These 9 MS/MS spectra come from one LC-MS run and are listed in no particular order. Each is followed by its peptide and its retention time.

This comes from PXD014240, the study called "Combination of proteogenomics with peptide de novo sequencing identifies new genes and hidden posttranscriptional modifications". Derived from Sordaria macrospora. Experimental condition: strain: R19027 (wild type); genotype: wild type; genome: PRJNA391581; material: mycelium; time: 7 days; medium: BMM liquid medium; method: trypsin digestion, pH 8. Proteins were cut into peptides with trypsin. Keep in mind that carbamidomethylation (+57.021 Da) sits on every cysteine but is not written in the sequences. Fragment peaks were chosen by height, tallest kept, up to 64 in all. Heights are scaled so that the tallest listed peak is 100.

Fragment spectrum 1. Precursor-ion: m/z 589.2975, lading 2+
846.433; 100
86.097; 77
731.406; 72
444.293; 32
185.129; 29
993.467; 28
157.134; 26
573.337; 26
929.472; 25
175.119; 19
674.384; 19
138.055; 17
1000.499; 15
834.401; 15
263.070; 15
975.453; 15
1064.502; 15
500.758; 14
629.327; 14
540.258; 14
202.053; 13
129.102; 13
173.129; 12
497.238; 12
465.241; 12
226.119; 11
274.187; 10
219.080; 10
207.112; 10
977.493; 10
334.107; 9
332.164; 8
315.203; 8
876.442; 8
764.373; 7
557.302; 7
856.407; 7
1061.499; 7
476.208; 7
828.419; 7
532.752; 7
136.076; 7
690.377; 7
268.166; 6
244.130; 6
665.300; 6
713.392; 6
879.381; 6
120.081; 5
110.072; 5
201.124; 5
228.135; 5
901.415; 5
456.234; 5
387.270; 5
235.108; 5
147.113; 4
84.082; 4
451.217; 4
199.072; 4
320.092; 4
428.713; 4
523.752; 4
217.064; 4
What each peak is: y1 (175.119); y2 (274.187); y3 (387.270); y4 (444.293); y5 (573.337); y6 (674.384); y7 (731.406); y8 (846.433); y9 (993.467); y9^2 (497.238); y10 (1064.502); y10^2 (532.752); b2 (185.129); b3 (332.164); y7-H2O (713.392); y8-H2O (828.419); y9-CH4SO (929.472); y9-H2O (975.453); y9-CH4SO^2 (465.241); y10-CH4SO^2 (500.758); y10-H2O^2 (523.752); b3-CH4SO (268.166); a2 (157.134); precursor-CH4SO^2 (557.302); AM(+15.99) internal (219.080); M(+15.99)D internal (263.070); M(+15.99)DG internal (320.092); AM(+15.99)D internal (334.107); imm(L/I) (86.097)
Leading candidate: IAM(+15.99)DGTEGLVR - high, 99%
Retention time: 25.7 min

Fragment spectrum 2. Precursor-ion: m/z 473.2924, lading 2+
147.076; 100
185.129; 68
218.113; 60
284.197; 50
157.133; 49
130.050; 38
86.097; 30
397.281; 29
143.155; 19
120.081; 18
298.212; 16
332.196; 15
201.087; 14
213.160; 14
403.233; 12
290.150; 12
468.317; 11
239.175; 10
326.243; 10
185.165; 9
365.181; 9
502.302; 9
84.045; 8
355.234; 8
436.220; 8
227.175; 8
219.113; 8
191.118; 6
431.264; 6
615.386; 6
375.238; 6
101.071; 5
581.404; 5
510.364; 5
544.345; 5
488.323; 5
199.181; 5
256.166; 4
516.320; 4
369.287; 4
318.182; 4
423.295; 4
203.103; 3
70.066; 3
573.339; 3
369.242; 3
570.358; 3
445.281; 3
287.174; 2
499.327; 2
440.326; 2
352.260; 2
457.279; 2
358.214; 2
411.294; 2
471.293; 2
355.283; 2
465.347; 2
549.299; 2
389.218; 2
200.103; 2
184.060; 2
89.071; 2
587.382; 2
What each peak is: y1 (147.076); y2 (218.113); y3 (365.181); y4 (436.220); y5 (549.299); b2 (185.129); b3 (284.197); b4 (397.281); b5 (510.364); b6 (581.404); y1-NH3 (130.050); y2-H2O (200.103); y2-NH3 (201.087); a2 (157.133); a4 (369.287); LV-CO internal (185.165); AF-CO internal (191.118); LI-CO internal (199.181); LV internal (213.160); AF internal (219.113); LI internal (227.175); AFA internal (290.150); LIA internal (298.212); LVL internal (326.243); IAF internal (332.196); IAFA internal (403.233); LIAF internal (445.281); imm(Q-NH3) (84.045); imm(L/I) (86.097); imm(Q) (101.071); imm(F) (120.081)
Leading candidate: ALVLIAFAQ - high, 99%
Retention time: 91.6 min

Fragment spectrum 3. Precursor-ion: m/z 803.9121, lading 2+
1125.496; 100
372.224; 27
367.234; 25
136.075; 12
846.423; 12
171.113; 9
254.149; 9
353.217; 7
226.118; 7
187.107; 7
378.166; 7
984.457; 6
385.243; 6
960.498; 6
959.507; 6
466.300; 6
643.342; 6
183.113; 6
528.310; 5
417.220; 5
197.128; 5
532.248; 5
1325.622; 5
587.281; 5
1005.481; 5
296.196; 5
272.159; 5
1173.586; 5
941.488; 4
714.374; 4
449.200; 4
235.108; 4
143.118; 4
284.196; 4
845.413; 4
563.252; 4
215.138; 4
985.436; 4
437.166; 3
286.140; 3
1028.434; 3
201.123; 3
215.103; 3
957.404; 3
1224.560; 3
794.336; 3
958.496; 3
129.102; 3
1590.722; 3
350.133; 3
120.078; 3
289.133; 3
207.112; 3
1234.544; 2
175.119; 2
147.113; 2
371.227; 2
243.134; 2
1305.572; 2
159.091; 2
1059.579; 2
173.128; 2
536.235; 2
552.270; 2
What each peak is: y1 (147.113); y3 (372.224); y5 (528.310); y6 (643.342); y7 (714.374); y8 (845.413); y9 (958.496); b2 (201.123); b3 (272.159); y1-H2O (129.102); b2-H2O (183.113); b3-H2O (254.149); a2 (173.128); AYD internal (350.133); YDV internal (378.166); SAYD internal (437.166); AYDV internal (449.200); imm(Y) (136.075)
Leading candidate: ISAYDVIMAN(+0.98)GVPQK - high, 99%
Retention time: 62.1 min

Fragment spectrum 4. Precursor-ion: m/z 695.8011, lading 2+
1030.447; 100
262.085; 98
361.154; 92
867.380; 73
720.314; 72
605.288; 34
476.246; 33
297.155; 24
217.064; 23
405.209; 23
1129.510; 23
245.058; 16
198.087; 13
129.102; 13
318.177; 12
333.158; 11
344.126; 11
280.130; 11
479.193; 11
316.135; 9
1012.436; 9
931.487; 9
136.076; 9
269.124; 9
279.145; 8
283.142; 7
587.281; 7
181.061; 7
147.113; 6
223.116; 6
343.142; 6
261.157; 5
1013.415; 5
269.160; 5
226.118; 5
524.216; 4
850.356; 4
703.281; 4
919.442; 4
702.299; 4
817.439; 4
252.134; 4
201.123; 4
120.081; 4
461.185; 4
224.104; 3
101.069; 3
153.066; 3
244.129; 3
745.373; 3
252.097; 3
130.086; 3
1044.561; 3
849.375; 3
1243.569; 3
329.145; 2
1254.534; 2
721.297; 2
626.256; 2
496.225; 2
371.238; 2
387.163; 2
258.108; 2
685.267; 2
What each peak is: y1 (147.113); y2 (261.157); y3 (318.177); y4 (405.209); y5 (476.246); y6 (605.288); y7 (720.314); y8 (867.380); y9 (1030.447); y10 (1129.510); b2 (262.085); b3 (361.154); b4 (524.216); y1-H2O (129.102); y1-NH3 (130.086); y2-NH3 (244.129); y6-H2O (587.281); y7-H2O (702.299); y8-H2O (849.375); y8-NH3 (850.356); y9-H2O (1012.436); y9-NH3 (1013.415); b2-CH4SO (198.087); b2-NH3 (245.058); b3-CH4SO (297.155); b3-H2O (343.142); b3-NH3 (344.126); a3 (333.158); a4 (496.225); imm(F) (120.081); imm(Y) (136.076)
Leading candidate: M(+15.99)NVYFN(+0.98)EASGNK - high, 99%
Retention time: 26.1 min

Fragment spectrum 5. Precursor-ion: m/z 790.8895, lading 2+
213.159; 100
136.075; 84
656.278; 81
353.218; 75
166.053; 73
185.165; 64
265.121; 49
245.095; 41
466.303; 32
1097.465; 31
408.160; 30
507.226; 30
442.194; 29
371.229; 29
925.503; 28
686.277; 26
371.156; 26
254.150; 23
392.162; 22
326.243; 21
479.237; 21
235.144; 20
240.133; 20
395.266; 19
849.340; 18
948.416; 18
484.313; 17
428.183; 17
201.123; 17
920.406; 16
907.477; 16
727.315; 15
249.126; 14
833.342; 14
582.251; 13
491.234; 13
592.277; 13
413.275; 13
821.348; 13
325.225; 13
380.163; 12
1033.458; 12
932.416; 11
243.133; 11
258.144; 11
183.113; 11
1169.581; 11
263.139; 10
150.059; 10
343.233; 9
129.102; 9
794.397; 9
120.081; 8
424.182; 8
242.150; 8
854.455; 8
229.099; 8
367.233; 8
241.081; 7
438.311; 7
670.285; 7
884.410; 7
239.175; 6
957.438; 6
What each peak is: y1 (166.053); y2 (265.121); y3 (428.183); y5 (656.278); y6 (727.315); y10 (1097.465); b2 (213.159); b3 (326.243); b4 (413.275); b5 (484.313); b9 (854.455); b10 (925.503); y2-CH4SO (201.123); y5-CH4SO (592.277); y10-CH4SO (1033.458); b4-H2O (395.266); b5-H2O (466.303); b10-H2O (907.477); a2 (185.165); PM internal (229.099); YV-CO internal (235.144); YV internal (263.139); PSAD internal (371.156); PMY internal (392.162); PSADA internal (442.194); PMYV internal (491.234); imm(Y) (136.075)
Leading candidate: VIISAPSADAPMYVM(+15.99) - high, 98%
Retention time: 83.5 min

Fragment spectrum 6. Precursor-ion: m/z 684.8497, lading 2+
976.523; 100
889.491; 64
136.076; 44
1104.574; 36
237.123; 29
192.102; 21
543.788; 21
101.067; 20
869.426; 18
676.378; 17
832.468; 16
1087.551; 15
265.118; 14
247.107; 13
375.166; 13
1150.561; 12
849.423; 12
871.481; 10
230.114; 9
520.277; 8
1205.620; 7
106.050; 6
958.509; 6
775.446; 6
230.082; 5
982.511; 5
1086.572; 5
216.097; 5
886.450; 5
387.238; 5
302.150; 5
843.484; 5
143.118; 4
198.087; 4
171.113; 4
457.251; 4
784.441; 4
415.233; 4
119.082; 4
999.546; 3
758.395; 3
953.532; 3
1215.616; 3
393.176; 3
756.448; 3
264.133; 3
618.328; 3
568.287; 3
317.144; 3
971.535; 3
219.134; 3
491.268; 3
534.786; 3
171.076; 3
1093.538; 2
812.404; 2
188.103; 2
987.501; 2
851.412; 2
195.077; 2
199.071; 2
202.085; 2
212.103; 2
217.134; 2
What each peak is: y1 (106.050); y2 (219.134); y5 (520.277); y6 (676.378); y7 (775.446); y8 (832.468); y9 (889.491); y10 (976.523); y11 (1104.574); y12 (1205.620); b2 (265.118); b3 (393.176); b8 (849.423); b10 (1093.538); b11 (1150.561); y9-H2O (871.481); y10-H2O (958.509); y11-H2O (1086.572); y11-NH3 (1087.551); y11-H2O^2 (543.788); b2-H2O (247.107); b3-H2O (375.166); a2 (237.123); GI-CO internal (143.118); GI internal (171.113); QS-CO internal (188.103); QS-H2O internal (198.087); TQ-H2O internal (212.103); QS internal (216.097); TQ internal (230.114); PFG internal (302.150); TQS internal (317.144); PFGI internal (415.233); imm(Y) (136.076)
Leading candidate: YTQSGGVRPFGIS - high, 99%
Retention time: 41.1 min

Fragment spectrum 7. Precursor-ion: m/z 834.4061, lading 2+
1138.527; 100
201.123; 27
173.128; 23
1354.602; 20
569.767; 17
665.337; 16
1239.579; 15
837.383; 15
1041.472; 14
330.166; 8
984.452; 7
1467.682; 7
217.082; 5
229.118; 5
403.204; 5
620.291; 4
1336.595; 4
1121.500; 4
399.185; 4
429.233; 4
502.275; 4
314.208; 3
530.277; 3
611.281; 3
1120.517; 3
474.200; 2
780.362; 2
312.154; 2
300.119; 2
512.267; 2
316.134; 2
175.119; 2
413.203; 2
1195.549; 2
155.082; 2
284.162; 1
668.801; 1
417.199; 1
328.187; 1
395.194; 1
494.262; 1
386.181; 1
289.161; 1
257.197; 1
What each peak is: y1 (175.119); y2 (289.161); y3 (403.204); y4 (502.275); y5 (665.337); y6 (780.362); y7 (837.383); y8 (984.452); y9 (1041.472); y10 (1138.527); y10^2 (569.767); y11 (1239.579); y11^2 (620.291); y12 (1354.602); y13 (1467.682); b2 (201.123); b3 (314.208); b4 (429.233); b5 (530.277); y3-NH3 (386.181); y10-H2O (1120.517); y10-NH3 (1121.500); y11-H2O^2 (611.281); y12-H2O (1336.595); y12-H2O^2 (668.801); b5-H2O (512.267); a2 (173.128); PG internal (155.082); DT internal (217.082); ID internal (229.118); IDT-H2O internal (312.154); VID internal (328.187); IDT internal (330.166); PGFGD internal (474.200)
Leading candidate: TVIDTPGFGDYVNNR - high, 99%
Retention time: 55.3 min

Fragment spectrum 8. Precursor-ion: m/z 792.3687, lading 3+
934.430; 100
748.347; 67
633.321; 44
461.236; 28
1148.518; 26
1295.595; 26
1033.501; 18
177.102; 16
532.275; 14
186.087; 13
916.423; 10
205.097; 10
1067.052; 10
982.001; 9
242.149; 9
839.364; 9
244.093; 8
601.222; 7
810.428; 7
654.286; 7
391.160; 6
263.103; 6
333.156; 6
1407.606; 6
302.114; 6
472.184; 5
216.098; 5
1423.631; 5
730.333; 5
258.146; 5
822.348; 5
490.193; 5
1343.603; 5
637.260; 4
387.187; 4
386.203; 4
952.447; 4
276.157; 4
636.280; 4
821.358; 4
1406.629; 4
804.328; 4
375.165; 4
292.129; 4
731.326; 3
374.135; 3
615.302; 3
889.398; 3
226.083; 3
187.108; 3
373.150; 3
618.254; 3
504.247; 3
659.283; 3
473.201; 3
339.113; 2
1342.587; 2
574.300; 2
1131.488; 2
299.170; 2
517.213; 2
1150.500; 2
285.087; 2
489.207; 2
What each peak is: y2 (276.157); y4 (461.236); y5 (532.275); y6 (633.321); y7 (748.347); y8 (934.430); y9 (1033.501); y10 (1148.518); y11 (1295.595); y12 (1423.631); b2 (205.097); b3 (292.129); b6 (654.286); b8 (839.364); b9 (952.447); b12 (1342.587); y2-H2O (258.146); y3-H2O (386.203); y3-NH3 (387.187); y6-H2O (615.302); y7-H2O (730.333); y7-NH3 (731.326); y8-H2O (916.423); y10-NH3 (1131.488); y12-NH3 (1406.629); b4-H2O (375.165); b5-H2O (489.207); b5-NH3 (490.193); b6-H2O (636.280); b6-NH3 (637.260); b8-H2O (821.358); b8-NH3 (822.348); a2 (177.102); GQ internal (186.087); TN internal (216.098); QI internal (242.149); FD internal (263.103); GQI internal (299.170); WD internal (302.114); FGQ internal (333.156); QFD internal (391.160); IQFD internal (504.247)
Leading candidate: GFSTNFGQIQFDVWDTAGQEK - high, 99%
Retention time: 86.2 min

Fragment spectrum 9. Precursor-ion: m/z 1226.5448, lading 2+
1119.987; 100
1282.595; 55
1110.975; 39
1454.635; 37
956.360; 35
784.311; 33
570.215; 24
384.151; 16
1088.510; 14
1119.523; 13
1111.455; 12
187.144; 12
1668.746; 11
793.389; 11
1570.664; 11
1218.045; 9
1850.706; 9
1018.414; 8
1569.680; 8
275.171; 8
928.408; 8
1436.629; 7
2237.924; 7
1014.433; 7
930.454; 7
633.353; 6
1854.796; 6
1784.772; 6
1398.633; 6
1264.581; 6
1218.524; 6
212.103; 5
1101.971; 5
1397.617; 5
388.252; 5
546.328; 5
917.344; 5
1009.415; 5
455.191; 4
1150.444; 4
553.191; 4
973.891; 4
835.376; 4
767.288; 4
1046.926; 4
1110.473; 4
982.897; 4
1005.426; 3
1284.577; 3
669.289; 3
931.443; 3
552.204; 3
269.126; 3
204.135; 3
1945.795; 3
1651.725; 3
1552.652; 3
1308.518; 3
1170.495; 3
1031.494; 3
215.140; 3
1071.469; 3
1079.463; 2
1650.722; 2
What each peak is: y2 (204.135); y3 (275.171); y4 (388.252); y6 (546.328); y7 (633.353); y8 (793.389); y9 (930.454); y10 (1031.494); y11 (1088.510); y13 (1282.595); y14 (1397.617); y15 (1454.635); y16 (1569.680); y17 (1668.746); y19 (1854.796); y23 (2237.924); b2 (215.140); b12 (1170.495); y11-NH3 (1071.469); y13-H2O (1264.581); y15-H2O (1436.629); y16-NH3 (1552.652); y17-H2O (1650.722); y17-NH3 (1651.725); y21-NH3^2 (1005.426); y23-H2O^2 (1110.473); y23-NH3^2 (1110.975); b20-H2O (1945.795); b20-NH3^2 (973.891); a2 (187.144); precursor-NH3^2 (1218.045); PN internal (212.103); PNG internal (269.126); PNGD internal (384.151); PNGDA internal (455.191); PNGDAD internal (570.215)
Leading candidate: TIPNGDADVDGN(+0.98)GHGTHCSGTIAGK - high, 99%
Retention time: 19.1 min